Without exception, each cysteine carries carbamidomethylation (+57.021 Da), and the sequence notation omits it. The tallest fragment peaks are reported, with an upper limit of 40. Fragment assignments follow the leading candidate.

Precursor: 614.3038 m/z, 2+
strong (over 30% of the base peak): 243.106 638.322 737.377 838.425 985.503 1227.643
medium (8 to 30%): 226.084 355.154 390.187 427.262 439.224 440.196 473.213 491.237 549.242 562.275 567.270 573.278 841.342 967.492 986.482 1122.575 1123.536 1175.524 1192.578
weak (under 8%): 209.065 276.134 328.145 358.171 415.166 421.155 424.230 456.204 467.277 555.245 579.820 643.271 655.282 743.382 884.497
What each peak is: 226.084 is b2-NH3, 243.106 is b2, 276.134 is QF internal, 439.224 is y3, 473.213 is b4-H2O, 567.270 is y4, 573.278 is b5-NH3, 638.322 is y5, 737.377 is y6, 838.425 is y7, 967.492 is y8-H2O, 985.503 is y8
Assignment: NQFTVAQYEK (99%)
Chemical formula: C55H82N14O18; Mass error: -0.1 ppm; Explained intensity: 50%; Bonds covered: 6 of 9; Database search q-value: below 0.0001; Protein's organism: Mus musculus; Measured neutral mass: 1226.593 Da

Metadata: Sample: Mus musculus. Enzyme used for proteolysis: trypsin. The instrument in this experiment was TripleTOF 5600.